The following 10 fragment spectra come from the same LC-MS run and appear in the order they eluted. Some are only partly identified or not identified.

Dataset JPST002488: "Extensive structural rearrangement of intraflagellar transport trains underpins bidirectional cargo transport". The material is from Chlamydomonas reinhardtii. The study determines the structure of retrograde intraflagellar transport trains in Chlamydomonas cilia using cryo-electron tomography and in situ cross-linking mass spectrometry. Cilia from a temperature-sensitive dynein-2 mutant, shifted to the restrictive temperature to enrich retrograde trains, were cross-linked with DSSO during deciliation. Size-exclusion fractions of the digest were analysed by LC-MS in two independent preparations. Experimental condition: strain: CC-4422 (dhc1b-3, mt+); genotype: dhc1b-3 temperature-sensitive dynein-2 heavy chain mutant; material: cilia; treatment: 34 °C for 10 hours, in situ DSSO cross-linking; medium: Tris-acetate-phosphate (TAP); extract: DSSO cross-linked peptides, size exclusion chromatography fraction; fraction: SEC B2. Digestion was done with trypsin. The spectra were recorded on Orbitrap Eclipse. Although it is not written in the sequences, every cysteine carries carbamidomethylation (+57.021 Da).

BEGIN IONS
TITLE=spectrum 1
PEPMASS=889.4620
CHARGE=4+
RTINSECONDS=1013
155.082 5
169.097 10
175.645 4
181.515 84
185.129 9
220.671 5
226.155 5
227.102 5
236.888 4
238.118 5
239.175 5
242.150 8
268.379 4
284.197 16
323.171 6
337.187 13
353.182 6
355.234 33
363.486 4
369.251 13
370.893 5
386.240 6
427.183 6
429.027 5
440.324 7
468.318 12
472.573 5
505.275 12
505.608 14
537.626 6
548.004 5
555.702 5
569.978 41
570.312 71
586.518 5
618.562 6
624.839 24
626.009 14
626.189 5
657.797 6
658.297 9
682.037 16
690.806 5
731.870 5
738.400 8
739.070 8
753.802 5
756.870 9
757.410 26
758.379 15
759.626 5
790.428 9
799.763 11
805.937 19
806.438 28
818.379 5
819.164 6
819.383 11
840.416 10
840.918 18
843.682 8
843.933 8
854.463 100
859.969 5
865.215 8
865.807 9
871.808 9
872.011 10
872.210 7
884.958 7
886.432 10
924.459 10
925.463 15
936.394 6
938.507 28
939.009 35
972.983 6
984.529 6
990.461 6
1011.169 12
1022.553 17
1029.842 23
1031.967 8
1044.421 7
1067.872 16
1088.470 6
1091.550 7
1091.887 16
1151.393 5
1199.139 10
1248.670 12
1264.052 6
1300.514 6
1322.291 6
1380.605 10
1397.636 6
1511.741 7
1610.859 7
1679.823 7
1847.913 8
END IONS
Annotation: 169.097 [internal PA] | 185.129 [b2] | 226.155 [internal KP] | 242.150 [internal AVA] | 284.197 [b3] | 337.187 [internal PAPA] | 353.182 [internal PSPA] | 355.234 [b4] | 440.324 [a5] | 468.318 [b5] | 505.275 [y16(3+)] | 505.608 [y16(3+)+i] | 537.626 [y17(3+)] | 569.978 [y18(3+)] | 570.312 [y18(3+)+i] | 624.839 [y13(2+)] | 626.009 [y20(3+)] | 682.037 [y22(3+)] | 757.410 [y16(2+)] | 758.379 [y8] | 805.937 [y17(2+)] | 806.438 [y17(2+)+i] | 840.416 [b17(2+)] | 840.918 [b17(2+)+i] | 854.463 [y18(2+)] | 865.807 [y28(3+)] | 884.958 [parent-H2O(4+)] | 924.459 [b19(2+)] | 938.507 [y20(2+)] | 939.009 [y20(2+)+i] | 972.983 [b20(2+)] | 1022.553 [y22(2+)] | 1029.842 [y32(3+)] | 1248.670 [y13] | 1511.741 [b15] | 1610.859 [y17] | 1679.823 [b17] | 1847.913 [b19]
Match: LAVAIGCCDAKPSPAPAPAPPPPAPPAPKPSAPSSGR [90%]
Molecular formula: C157H252N44O46S2 | Error: +0.4 ppm | Measured neutral mass: 3553.819 Da | Residues the ladder does not order: L1-A2, G6-D9, A10-A15, P16-A17, P18-A19, P22-A24, P25-K29, P30-R37

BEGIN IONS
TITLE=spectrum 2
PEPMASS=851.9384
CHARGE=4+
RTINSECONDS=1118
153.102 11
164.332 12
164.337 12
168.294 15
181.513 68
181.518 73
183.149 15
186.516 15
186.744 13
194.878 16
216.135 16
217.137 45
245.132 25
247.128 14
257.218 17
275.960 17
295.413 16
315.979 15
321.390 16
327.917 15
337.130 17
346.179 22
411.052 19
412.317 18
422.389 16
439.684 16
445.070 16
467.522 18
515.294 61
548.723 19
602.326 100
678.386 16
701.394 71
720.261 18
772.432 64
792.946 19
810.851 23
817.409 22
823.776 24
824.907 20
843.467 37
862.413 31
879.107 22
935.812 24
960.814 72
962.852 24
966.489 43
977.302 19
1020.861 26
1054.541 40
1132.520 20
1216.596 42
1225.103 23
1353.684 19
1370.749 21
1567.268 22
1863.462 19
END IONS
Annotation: 217.137 [a2] | 245.132 [b2] | 346.179 [b3] | 515.294 [y5] | 602.326 [y6] | 701.394 [y7] | 772.432 [y8] | 817.409 [b8-H2O] | 843.467 [y9] | 1216.596 [b26-NH3(2+)] | 1225.103 [b26(2+)] | 1370.749 [y16]
Match: MLTPPSAHVQPDPATVSPHAGGAAASLAAVSPATAR [90%]
Molecular formula: C147H238N44O47S | Error: -1.8 ppm | Measured neutral mass: 3403.724 Da | Residues the ladder does not order: M1-L2, P4-A20, G21-S26, P32-R36

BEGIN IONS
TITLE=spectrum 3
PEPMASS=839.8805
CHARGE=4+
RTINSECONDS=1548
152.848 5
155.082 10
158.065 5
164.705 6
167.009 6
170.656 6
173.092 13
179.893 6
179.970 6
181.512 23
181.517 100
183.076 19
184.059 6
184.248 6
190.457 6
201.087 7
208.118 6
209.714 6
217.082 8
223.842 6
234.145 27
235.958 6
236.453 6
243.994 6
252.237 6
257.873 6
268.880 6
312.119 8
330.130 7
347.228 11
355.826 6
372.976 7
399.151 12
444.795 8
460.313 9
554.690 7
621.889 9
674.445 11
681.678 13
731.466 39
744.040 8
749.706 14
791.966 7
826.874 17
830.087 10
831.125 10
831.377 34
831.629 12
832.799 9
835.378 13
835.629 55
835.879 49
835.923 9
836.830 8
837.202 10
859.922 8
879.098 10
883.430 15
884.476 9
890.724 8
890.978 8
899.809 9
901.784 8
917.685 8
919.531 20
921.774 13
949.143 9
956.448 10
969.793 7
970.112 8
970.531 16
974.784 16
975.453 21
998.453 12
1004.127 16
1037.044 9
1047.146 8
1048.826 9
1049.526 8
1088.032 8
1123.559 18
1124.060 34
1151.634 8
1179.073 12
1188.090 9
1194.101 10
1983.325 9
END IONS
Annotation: 173.092 [a2] | 183.076 [b2-H2O] | 201.087 [b2] | 234.145 [y2] | 312.119 [b3-H2O] | 330.130 [b3] | 347.228 [y3] | 399.151 [b4-H2O] | 460.313 [y4] | 674.445 [y6] | 731.466 [y7] | 835.378 [parent-H2O(4+)] | 835.629 [parent-NH3(4+)] | 835.879 [parent-NH3(4+)+i] | 919.531 [y9] | 1123.559 [y23-H2O(2+)] | 1124.060 [y23-H2O(2+)+i]
Match: EAESCDCLQGFQVCHSLGGGTGSGMGTLLISK [90%]
Molecular formula: C137H222N40O50S4 | Error: -0.4 ppm | Measured neutral mass: 3355.493 Da | Residues the ladder does not order: E1-A2, S4-S23, G24-M25, T27-L28, S31-K32

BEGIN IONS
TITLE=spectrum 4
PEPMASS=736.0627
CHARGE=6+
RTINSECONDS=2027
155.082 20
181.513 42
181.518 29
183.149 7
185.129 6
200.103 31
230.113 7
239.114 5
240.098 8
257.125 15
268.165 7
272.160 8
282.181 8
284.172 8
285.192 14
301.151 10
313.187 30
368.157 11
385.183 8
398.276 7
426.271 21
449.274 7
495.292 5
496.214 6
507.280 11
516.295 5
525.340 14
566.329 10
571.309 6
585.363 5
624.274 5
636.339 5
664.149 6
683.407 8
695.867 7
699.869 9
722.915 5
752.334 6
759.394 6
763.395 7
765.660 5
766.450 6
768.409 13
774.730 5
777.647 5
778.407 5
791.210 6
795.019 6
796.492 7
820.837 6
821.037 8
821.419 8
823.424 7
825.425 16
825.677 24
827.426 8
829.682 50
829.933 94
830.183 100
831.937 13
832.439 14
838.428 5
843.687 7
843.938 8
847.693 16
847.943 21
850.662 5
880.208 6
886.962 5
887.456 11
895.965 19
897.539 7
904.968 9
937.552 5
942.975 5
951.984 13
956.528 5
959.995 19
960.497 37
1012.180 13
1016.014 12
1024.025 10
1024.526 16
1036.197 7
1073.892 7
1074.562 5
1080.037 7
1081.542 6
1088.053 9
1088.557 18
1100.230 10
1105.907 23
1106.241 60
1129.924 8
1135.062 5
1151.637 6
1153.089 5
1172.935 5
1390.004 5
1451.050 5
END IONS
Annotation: 200.103 [b3] | 230.113 [internal TGA] | 272.160 [internal SAL] | 282.181 [internal APL] | 284.172 [y2] | 285.192 [a4] | 301.151 [internal TGAA] | 313.187 [b4] | 385.183 [internal QQQ] | 398.276 [a5] | 426.271 [b5] | 516.295 [internal PLAPH] | 525.340 [b6] | 683.407 [b8] | 759.394 [y12-NH3(2+)] | 766.450 [y6] | 796.492 [b9] | 823.424 [y13-NH3(2+)] | 831.937 [y13(2+)] | 832.439 [y13(2+)+i] | 887.456 [y14-NH3(2+)] | 895.965 [y14(2+)] | 897.539 [b10] | 959.995 [y15(2+)] | 960.497 [y15(2+)+i] | 1012.180 [y24(3+)] | 1024.025 [y16(2+)] | 1024.526 [y16(2+)+i] | 1088.053 [y17(2+)] | 1088.557 [y17(2+)+i] | 1105.907 [y27(3+)] | 1106.241 [y27(3+)+i]
Match: GAALLVSALTGAAPLAPHLQQQQQQQQQQQQQQQQLLQHK [90%]
Molecular formula: C189H312N62O60 | Error: +1.3 ppm | Measured neutral mass: 4410.333 Da | Residues the ladder does not order: G1-A3, S7-A8, G11-A13, P14-A16, P17-Q23, Q35-Q38, H39-K40

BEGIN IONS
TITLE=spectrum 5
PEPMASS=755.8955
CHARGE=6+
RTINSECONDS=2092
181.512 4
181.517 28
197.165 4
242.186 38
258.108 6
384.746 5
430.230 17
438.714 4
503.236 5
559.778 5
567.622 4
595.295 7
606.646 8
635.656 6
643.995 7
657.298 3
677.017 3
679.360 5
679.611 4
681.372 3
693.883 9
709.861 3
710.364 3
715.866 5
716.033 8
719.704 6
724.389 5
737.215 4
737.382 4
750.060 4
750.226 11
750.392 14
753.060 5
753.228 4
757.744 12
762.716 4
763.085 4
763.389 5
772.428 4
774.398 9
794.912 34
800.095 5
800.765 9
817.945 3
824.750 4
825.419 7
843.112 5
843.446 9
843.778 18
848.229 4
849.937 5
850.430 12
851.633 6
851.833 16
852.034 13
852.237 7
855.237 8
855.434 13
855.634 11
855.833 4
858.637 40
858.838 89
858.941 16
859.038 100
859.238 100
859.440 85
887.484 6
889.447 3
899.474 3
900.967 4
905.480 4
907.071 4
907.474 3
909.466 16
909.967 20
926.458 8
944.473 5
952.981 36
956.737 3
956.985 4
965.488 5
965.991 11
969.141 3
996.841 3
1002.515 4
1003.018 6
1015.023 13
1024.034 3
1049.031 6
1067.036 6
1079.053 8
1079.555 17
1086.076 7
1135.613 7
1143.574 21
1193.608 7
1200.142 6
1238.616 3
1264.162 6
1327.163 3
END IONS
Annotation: 242.186 [b2] | 430.230 [y4] | 606.646 [y17(3+)] | 635.656 [y18(3+)] | 681.372 [b19(3+)] | 693.883 [y13(2+)] | 724.389 [b20(3+)] | 753.060 [parent-NH3(6+)] | 753.228 [parent-NH3(6+)+i] | 772.428 [b15(2+)] | 774.398 [y7] | 794.912 [y15(2+)] | 800.095 [b22(3+)] | 843.112 [b23(3+)] | 843.446 [b23(3+)+i] | 843.778 [b23(3+)+2i] | 849.937 [y16-H2O(2+)] | 850.430 [y16-NH3(2+)] | 858.941 [y16(2+)] | 887.484 [y8] | 909.466 [y17(2+)] | 909.967 [y17(2+)+i] | 944.473 [y18-NH3(2+)] | 952.981 [y18(2+)] | 1002.515 [y19(2+)] | 1003.018 [y19(2+)+i] | 1067.036 [y20(2+)] | 1086.076 [b20(2+)] | 1135.613 [b21(2+)] | 1264.162 [b23(2+)]
Match: IKPGAIEAHAEELAIVVHYEVQEVSTQSDGSQKVISKEPGEK [90%]
Molecular formula: C198H321N53O68 | Error: +0.1 ppm | Measured neutral mass: 4529.329 Da | Residues the ladder does not order: I1-K2, P3-I15, V16-Y19, S28-D29, G30-V34, S36-E38, P39-K42

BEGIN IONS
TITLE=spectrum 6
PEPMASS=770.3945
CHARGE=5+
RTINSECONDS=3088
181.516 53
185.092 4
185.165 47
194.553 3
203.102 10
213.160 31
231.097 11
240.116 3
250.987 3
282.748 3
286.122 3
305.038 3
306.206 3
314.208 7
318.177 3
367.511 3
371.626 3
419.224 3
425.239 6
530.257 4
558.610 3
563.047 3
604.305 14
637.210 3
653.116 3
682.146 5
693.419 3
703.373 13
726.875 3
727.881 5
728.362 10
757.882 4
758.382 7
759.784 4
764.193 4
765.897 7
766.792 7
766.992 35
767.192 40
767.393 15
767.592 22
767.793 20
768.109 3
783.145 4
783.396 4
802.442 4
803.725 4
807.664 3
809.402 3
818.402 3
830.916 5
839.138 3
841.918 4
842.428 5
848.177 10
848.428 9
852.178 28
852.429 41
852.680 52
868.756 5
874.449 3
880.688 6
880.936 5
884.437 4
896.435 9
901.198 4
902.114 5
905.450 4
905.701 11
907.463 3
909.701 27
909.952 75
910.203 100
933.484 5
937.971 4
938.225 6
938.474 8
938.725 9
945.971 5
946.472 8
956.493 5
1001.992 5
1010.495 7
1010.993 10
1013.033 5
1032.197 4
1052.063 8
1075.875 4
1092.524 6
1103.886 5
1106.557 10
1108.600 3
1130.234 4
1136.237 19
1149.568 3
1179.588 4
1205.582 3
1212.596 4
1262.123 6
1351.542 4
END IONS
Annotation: 185.165 [a2] | 213.160 [b2] | 314.208 [b3] | 318.177 [y4] | 419.224 [y5] | 425.239 [b4-H2O] | 530.257 [y6-NH3] | 604.305 [y7] | 703.373 [y8] | 766.792 [parent-H2O(5+)] | 766.992 [parent-NH3(5+)] | 767.192 [parent-NH3(5+)+i] | 767.393 [parent-NH3(5+)+2i] | 767.592 [parent-NH3(5+)+3i] | 802.442 [y9] | 830.916 [y16(2+)] | 884.437 [b8] | 896.435 [y17(2+)] | 933.484 [y10] | 945.971 [y18(2+)] | 946.472 [y18(2+)+i] | 1010.495 [y19(2+)] | 1010.993 [y19(2+)+i] | 1212.596 [y22(2+)] | 1262.123 [y23(2+)]
Match: VLTEPSEQVDKVVQLYEVMMTRHTTMVVGQTGGGK [90%]
Molecular formula: C165H275N45O54S3 | Error: +1.1 ppm | Measured neutral mass: 3846.936 Da | Residues the ladder does not order: V1-L2, E4-Q8, V9-V12, Q14-Y16, M20-T25, G29-Q30, G32-K35

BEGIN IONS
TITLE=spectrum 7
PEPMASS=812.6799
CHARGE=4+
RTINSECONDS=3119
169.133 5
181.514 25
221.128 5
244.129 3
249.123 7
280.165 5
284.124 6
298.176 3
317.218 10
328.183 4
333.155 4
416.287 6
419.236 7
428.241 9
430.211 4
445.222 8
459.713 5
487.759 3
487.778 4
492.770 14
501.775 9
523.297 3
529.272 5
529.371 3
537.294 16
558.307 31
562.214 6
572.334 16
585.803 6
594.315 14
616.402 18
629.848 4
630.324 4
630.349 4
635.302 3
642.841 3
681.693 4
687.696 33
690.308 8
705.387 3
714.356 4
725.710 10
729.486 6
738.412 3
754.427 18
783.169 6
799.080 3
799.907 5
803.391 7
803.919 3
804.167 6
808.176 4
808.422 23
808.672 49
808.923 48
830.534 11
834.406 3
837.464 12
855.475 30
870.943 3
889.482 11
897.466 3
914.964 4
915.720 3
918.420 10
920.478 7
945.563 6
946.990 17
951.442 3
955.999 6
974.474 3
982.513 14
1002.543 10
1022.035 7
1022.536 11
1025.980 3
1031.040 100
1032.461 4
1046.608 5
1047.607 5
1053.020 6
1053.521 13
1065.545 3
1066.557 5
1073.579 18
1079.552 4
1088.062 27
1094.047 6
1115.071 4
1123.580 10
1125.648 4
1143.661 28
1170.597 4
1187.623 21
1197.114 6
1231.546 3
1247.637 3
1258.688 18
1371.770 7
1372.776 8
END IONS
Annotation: 221.128 [internal TF-CO] | 244.129 [internal DK] | 249.123 [internal TF] | 280.165 [internal PVT-H2O] | 284.124 [internal PAD] | 298.176 [internal PVT] | 317.218 [y3] | 328.183 [b6(2+)] | 333.155 [internal FAN] | 416.287 [y4] | 419.236 [b8-H2O(2+)] | 428.241 [b8(2+)] | 430.211 [internal QGML] | 445.222 [b4] | 492.770 [b9-H2O(2+)] | 501.775 [b9(2+)] | 529.371 [y5] | 537.294 [b10(2+)] | 558.307 [b5] | 562.214 [internal PADYD] | 572.334 [y11(2+)] | 585.803 [b11-NH3(2+)] | 594.315 [b11(2+)] | 616.402 [y6] | 629.848 [y12(2+)] | 630.324 [internal PVTFAN] | 630.349 [y12(2+)+i] | 642.841 [b12(2+)] | 687.696 [y19(3+)] | 690.308 [internal PADYDK] | 725.710 [y20(3+)] | 729.486 [y7] | 754.427 [b7] | 808.176 [parent-H2O(4+)] | 808.422 [parent-NH3(4+)] | 808.672 [parent-NH3(4+)+i] | 808.923 [parent-NH3(4+)+2i] | 830.534 [y8] | 837.464 [b8-H2O] | 855.475 [b8] | 889.482 [y16(2+)] | 897.466 [y25(3+)] | 945.563 [y9] | 946.990 [y17(2+)] | 982.513 [y18(2+)] | 1002.543 [b9] | 1022.035 [y19-H2O(2+)] | 1022.536 [y19-NH3(2+)] | 1031.040 [y19(2+)] | 1046.608 [y10] | 1047.607 [y10+i] | 1053.020 [b19(2+)] | 1053.521 [b19(2+)+i] | 1073.579 [b10] | 1079.552 [y20-NH3(2+)] | 1088.062 [y20(2+)] | 1115.071 [y21-NH3(2+)] | 1123.580 [y21(2+)] | 1125.648 [y11-H2O] | 1143.661 [y11] | 1170.597 [b11-NH3] | 1187.623 [b11] | 1197.114 [y22(2+)] | 1247.637 [y23(2+)] | 1258.688 [y12] | 1371.770 [y13] | 1372.776 [y13+i]
Match: KQGMLPVTFANPADYDKIDPTDTISIVGLK [99%]
Molecular formula: C146H235N35O46S | Error: +1.8 ppm | Measured neutral mass: 3246.690 Da | Residues the ladder does not order: K1-M4, Y15-K17, G28-K30

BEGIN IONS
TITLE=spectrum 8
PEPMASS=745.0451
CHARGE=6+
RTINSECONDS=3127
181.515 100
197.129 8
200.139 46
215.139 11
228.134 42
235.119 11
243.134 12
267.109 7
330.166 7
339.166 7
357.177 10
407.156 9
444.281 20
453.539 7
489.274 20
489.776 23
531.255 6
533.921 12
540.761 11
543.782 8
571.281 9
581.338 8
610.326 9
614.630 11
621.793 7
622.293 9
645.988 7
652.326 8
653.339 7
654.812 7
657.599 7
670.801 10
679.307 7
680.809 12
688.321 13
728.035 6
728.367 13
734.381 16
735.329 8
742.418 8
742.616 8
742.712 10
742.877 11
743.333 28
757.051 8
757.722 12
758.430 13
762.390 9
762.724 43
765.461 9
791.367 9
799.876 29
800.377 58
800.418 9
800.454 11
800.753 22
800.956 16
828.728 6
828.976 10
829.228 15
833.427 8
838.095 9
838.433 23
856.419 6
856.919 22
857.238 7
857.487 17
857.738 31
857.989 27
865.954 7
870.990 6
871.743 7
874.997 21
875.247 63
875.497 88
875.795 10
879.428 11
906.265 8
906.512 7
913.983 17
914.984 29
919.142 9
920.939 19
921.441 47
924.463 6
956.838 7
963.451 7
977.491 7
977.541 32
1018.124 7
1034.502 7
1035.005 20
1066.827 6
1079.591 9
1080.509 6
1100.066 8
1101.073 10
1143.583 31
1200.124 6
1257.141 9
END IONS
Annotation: 267.109 [b2] | 339.166 [b6-NH3(2+)] | 444.281 [y4] | 489.274 [y9(2+)] | 489.776 [y9(2+)+i] | 531.255 [b10-H2O(2+)] | 571.281 [b15(3+)] | 581.338 [y5] | 621.793 [b11(2+)] | 622.293 [b11(2+)+i] | 653.339 [y12-NH3(2+)] | 679.307 [b12(2+)] | 743.333 [b13(2+)] | 762.390 [y21(3+)] | 765.461 [y7] | 791.367 [b14-NH3(2+)] | 799.876 [b14(2+)] | 838.095 [y23(3+)] | 838.433 [y23(3+)+i] | 856.419 [b15(2+)] | 875.795 [y24(3+)] | 913.983 [y17(2+)] | 920.939 [b16(2+)] | 977.541 [y9] | 1034.502 [b18(2+)]
Match: EHLKADEGAQYDQLIEINLSELEPHVNGPFTPDLAHPLSK [90%]
Molecular formula: C199H306N52O65 | Error: +0.7 ppm | Measured neutral mass: 4464.227 Da | Residues the ladder does not order: E1-H2, L3-Y11, S20-E23, P24-T31, P32-D33, L34-A35, P37-K40

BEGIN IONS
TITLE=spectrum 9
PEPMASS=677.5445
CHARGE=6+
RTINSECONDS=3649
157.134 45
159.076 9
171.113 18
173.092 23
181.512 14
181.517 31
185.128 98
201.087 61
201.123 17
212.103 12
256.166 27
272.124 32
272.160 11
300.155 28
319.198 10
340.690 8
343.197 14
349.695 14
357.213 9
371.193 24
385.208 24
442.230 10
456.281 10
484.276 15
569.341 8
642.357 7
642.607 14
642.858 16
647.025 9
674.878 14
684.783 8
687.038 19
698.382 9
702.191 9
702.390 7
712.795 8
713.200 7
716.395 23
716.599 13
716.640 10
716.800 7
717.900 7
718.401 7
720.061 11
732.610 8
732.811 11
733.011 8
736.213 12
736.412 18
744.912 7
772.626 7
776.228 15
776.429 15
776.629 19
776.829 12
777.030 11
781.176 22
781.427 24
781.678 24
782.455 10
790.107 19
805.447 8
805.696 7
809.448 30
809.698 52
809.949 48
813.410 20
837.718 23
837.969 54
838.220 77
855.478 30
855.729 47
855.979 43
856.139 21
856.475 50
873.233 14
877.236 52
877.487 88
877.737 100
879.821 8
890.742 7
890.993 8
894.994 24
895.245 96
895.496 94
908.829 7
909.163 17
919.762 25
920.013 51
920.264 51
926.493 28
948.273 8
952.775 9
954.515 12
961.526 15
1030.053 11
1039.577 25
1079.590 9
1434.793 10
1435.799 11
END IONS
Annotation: 157.134 [a2] | 185.128 [b2] | 201.123 [y2-NH3] | 256.166 [b3] | 272.124 [internal AAE] | 272.160 [internal SAL] | 300.155 [internal AEV] | 319.198 [y3] | 340.690 [y6-H2O(2+)] | 343.197 [internal ASAL] | 349.695 [y6(2+)] | 357.213 [a4] | 371.193 [internal AAEV] | 385.208 [b4] | 456.281 [a5] | 484.276 [b5] | 569.341 [y5] | 687.038 [y18(3+)] | 698.382 [y6] | 717.900 [y13(2+)] | 718.401 [y13(2+)+i] | 720.061 [y19(3+)] | 790.107 [y21(3+)] | 813.410 [y7] | 837.969 [b17-H2O(2+)] | 856.139 [y23(3+)] | 856.475 [y23(3+)+i] | 879.821 [y24(3+)] | 895.496 [b18(2+)] | 908.829 [y25(3+)] | 909.163 [y25(3+)+i] | 926.493 [y8] | 954.515 [y26(3+)] | 961.526 [y17(2+)] | 1030.053 [y18(2+)] | 1039.577 [y9] | 1079.590 [y19(2+)] | 1434.793 [y13] | 1435.799 [y13+i]
Match: IAAEVASALLFLHSAPTPIVHMDLKPANILLDEHLTAK [99%]
Molecular formula: C186H303N47O52S | Error: +0.1 ppm | Measured neutral mass: 4059.223 Da | Residues the ladder does not order: I1-A2, A6-L12, P16-T17, M22-K25, P26-I29, H34-L35, T36-K38

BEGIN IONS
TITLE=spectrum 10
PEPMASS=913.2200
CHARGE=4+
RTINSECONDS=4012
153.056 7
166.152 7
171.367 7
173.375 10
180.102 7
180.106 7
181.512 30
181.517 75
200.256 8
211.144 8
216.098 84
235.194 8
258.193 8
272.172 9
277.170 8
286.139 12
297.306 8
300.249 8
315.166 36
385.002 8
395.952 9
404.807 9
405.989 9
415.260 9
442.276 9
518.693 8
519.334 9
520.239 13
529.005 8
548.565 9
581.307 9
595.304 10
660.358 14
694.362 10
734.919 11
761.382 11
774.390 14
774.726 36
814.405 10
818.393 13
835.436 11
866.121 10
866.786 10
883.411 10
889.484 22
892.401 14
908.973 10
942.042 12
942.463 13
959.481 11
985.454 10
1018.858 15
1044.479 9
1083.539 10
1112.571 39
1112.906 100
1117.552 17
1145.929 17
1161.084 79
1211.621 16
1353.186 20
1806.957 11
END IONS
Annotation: 216.098 [b2] | 286.139 [internal IGD] | 315.166 [b3] | 761.382 [b7] | 774.390 [y23(3+)] | 774.726 [y23(3+)+i] | 814.405 [b8-H2O] | 889.484 [y9] | 1117.552 [b11] | 1161.084 [y23(2+)] | 1353.186 [y27(2+)] | 1806.957 [b18-H2O]
Match: TNVPSVYAIGDLVPGPMLAHKAEEDGVAAVEIMAGK [60%]
Measured neutral mass: 3648.851 Da